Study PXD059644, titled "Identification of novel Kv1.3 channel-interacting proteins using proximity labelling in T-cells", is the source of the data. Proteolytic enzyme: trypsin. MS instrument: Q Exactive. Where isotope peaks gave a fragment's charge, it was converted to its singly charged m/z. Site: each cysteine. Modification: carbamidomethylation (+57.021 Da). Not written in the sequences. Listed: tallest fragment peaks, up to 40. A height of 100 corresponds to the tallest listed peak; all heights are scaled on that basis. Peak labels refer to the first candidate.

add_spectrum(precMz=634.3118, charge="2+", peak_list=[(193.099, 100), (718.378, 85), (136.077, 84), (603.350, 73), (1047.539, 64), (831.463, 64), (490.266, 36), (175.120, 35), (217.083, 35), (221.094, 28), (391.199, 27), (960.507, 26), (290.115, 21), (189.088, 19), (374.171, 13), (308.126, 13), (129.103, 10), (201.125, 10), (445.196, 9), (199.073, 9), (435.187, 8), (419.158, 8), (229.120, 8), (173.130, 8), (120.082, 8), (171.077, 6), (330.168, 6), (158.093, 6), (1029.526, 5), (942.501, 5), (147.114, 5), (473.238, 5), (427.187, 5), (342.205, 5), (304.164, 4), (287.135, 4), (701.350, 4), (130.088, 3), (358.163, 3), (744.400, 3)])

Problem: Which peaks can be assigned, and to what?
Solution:
* 175.12 = y1
* 304.16 = y2
* 391.20 = y3
* 490.27 = y4
* 603.35 = y5
* 718.38 = y6
* 831.46 = y7
* 960.51 = y8
* 1047.54 = y9
* 221.09 = b2
* 308.13 = b3
* 158.09 = y1-NH3
* 287.14 = y2-NH3
* 374.17 = y3-NH3
* 473.24 = y4-NH3
* 701.35 = y6-NH3
* 942.50 = y8-H2O
* 1029.53 = y9-H2O
* 290.12 = b3-H2O
* 419.16 = b4-H2O
* 193.10 = a2
* 189.09 = SE-CO internal
* 199.07 = SE-H2O internal
* 201.13 = LD-CO internal
* 217.08 = SE internal
* 229.12 = LD internal
* 330.17 = SEL internal
* 342.21 = LDI internal
* 358.16 = ELD internal
* 445.20 = SELD internal
* 136.08 = imm Y

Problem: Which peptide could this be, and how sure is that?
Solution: GYSELDIVSER
Match confidence: confident, 99%

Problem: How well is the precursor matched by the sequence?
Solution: The m/z calculates to 634.3119, so the error is -0.1 ppm.